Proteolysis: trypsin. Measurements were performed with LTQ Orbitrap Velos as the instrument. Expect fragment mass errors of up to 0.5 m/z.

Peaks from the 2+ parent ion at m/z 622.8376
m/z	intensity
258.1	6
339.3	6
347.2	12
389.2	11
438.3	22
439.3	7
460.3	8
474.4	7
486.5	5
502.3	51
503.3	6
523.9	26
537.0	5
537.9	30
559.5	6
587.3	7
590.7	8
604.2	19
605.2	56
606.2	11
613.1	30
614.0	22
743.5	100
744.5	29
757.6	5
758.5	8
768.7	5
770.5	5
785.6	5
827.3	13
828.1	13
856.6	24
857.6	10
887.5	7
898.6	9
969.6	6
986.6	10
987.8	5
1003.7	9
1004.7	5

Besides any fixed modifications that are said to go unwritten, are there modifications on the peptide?
Yes, the peptide carries oxidation on M4.

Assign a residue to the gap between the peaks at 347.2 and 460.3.
The separation is 113.1, consistent with leucine or isoleucine (L/I) at residue mass 113.1.

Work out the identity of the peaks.
347.2 -> y_3, 460.3 -> y_4, 743.5 -> y_7, 856.6 -> y_8, 1003.7 -> y_9, 537.9 -> y_10++, 389.2 -> b_4, 502.3 -> b_5, 785.6 -> b_8, 898.6 -> b_9, 969.6 -> b_10, 986.6 -> y_9-NH3, 474.4 -> a_5, 503.3 -> b_5 iso1, 744.5 -> y_7 iso1, 857.6 -> y_8 iso1, 987.8 -> y_9-NH3 iso1, 1004.7 -> y_9 iso1

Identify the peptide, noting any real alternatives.
GLAM[+15.9949]LPDAIATR (prob. 0.99)

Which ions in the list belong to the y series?
y3, y4, y7, y8, y9 and y10.

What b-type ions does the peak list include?
b4, b5, b8, b9 and b10.

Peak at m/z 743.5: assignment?
Assignment for m/z 743.5: y_7, i.e. the last 7 residues (PDAIATR), charge 1+.

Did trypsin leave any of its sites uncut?
Missed cleavages: none.